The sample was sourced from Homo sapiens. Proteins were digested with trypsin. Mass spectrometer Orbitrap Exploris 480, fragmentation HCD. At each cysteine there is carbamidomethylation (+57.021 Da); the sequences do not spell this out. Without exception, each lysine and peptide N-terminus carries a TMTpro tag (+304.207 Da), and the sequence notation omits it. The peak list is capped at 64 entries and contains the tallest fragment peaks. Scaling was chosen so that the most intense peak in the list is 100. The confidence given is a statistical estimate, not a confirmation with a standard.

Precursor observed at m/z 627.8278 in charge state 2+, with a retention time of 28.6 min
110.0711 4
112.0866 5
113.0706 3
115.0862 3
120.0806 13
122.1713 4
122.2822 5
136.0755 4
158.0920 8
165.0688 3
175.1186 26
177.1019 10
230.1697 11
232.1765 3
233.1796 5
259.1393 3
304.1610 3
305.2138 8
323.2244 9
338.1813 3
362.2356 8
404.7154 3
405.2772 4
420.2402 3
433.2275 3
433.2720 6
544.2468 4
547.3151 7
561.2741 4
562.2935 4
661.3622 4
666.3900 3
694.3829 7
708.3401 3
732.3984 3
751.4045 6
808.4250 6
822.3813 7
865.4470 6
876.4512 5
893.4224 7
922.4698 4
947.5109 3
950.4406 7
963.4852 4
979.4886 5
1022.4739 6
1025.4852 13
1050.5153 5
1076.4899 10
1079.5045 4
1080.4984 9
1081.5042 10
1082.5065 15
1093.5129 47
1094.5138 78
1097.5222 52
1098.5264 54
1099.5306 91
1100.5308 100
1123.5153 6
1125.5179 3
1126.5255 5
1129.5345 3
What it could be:
* GAGGFGGGGGTR (0.99)
Theoretical neutral mass: 1253.6437 Da; Precursor mass error: -2.1 ppm; Backbone bonds with an ion: 10 of 11; Protein's organism: Homo sapiens; Precursor neutral mass: 1253.641 Da; Order not shown by the fragments: none
Identified fragments: 175.1186 [y1], 561.2741 [y7], 708.3401 [y8], 822.3813 [y10], 893.4224 [y11], 362.2356 [b1], 433.2720 [b2], 547.3151 [b4], 694.3829 [b5], 751.4045 [b6], 808.4250 [b7], 865.4470 [b8], 922.4698 [b9], 979.4886 [b10], 158.0920 [y1-NH3], 259.1393 [y2-NH3], 544.2468 [y7-NH3], 405.2772 [a2], 666.3900 [a5], 112.0866 [imm. R-NH3], 120.0806 [imm. F], 305.2138 [intact tag]